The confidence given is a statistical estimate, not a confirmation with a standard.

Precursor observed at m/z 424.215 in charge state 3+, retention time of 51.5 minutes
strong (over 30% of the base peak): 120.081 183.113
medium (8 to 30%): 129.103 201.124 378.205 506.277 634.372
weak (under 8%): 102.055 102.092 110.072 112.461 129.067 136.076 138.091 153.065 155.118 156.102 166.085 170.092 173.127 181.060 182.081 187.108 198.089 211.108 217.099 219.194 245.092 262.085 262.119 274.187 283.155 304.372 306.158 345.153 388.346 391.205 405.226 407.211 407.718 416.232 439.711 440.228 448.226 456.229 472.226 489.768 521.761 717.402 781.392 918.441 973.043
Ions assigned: a1 102.06, imm(F) 120.08, a2 201.12, b2-18 211.11, internal NM(+15.99) 262.09, internal FN 262.12, y2 274.19, y6^2 391.21, y3 405.23, y7-17^2 439.71, y7^2 448.23, y4 506.28, y8^2 521.76, y5 634.37, y6-64 717.40
Interpretation: EVFNM(+15.99)KTMRV
Conf.: almost certain
Next best: none
Modifications: oxidation on M5; Chemical formula: C54H91N15O16S2; Explained intensity: 55%; Bond coverage: 7 of 9; From protein: Golgi reassembly-stacking protein 1 (GORASP1, Q9BQQ3); Residues: 70-79; Neutral mass: 1269.623 Da; Residues whose order the peaks leave open: E1-V2, R9-V10

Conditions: Organism(s): Homo sapiens. The sample: extract: MHC class I immunoprecipitated peptides. A protease was not used on the sample before the peptides were measured. Acquired on orbitrap.